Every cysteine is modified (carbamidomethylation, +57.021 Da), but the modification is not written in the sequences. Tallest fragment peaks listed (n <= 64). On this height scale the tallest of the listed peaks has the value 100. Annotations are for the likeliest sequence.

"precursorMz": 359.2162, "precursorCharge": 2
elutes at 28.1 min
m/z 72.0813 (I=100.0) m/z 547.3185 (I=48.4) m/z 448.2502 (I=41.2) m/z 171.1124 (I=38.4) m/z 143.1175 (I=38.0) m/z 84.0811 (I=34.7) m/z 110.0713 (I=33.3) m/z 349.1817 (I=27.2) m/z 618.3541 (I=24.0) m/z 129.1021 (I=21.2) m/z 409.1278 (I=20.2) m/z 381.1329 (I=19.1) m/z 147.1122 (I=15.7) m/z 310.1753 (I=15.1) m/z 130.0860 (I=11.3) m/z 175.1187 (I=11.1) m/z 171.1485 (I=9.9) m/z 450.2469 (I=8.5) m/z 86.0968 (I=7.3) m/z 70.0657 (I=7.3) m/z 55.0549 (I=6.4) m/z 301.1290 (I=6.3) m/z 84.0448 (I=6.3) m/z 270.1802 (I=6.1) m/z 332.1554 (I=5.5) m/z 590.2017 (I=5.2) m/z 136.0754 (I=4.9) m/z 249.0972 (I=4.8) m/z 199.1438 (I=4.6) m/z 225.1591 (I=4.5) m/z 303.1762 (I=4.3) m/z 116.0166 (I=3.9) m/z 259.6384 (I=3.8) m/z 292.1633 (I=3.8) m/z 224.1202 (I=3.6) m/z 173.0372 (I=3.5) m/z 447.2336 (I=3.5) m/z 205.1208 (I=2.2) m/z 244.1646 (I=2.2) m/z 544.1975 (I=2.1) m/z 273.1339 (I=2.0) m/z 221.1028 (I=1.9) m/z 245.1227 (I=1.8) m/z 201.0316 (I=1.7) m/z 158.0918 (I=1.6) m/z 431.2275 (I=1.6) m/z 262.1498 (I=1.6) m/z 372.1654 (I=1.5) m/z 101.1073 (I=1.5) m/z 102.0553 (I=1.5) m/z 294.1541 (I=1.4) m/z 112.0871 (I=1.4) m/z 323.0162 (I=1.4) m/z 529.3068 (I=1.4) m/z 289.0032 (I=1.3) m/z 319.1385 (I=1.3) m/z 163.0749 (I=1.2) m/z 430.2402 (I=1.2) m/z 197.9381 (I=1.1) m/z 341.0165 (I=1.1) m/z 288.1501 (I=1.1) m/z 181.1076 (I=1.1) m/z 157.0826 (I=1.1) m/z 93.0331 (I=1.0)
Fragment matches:
| m/z | ion |
|---|---|
| 72.0813 | imm. V |
| 112.0871 | imm. R-NH3 |
| 143.1175 | a2 |
| 158.0918 | y1-NH3 |
| 171.1124 | b2 |
| 171.1485 | int(VV-CO) |
| 175.1187 | y1 |
| 199.1438 | int(VV) |
| 245.1227 | y2-NH3 |
| 262.1498 | y2 |
| 270.1802 | b3 |
| 332.1554 | y3-NH3 |
| 349.1817 | y3 |
| 430.2402 | y4-H2O |
| 431.2275 | y4-NH3 |
| 448.2502 | y4 |
| 529.3068 | y5-H2O |
| 547.3185 | y5 |
| 618.3541 | y6 |
First choice: VAVVSSR, probability 0.99
Modified residues: none | Elemental formula: C30H56N10O10 | Theoretical neutral mass: 716.4181 Da | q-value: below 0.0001 | Order not fixed by the main ion series: none

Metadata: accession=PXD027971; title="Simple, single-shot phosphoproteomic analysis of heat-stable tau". The study covers Macaca mulatta and Rattus norvegicus. Protease: trypsin. Spectra were acquired on Q Exactive.